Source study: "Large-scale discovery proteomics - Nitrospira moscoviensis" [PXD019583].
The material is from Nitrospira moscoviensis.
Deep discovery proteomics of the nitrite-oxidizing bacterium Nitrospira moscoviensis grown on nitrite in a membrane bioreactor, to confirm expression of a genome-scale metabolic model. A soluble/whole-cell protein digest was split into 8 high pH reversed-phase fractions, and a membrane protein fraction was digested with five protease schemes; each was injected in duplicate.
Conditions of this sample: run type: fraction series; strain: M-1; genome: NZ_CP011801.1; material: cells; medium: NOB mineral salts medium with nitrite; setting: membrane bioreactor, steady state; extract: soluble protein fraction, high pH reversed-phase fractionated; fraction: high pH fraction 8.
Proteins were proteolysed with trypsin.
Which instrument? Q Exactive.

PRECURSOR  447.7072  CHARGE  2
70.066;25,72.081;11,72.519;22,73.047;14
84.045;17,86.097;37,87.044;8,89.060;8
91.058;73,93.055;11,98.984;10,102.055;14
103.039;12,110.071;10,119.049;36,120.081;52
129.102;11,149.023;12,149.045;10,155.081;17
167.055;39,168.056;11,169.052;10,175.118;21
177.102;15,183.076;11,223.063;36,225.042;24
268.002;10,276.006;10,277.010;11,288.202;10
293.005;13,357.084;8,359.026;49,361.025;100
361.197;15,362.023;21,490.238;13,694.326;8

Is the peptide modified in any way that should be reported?
No modifications to list.

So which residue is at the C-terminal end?
The residue is arginine (R).

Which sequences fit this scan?
EAGFEWR
How sure: highly likely

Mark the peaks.
175.12: y1
361.20: y2
490.24: y3
694.33: y5
183.08: b2-H2O
102.06: a1
84.05: immonium E-H2O
120.08: immonium F

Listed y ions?
y1, y2, y3 and y5.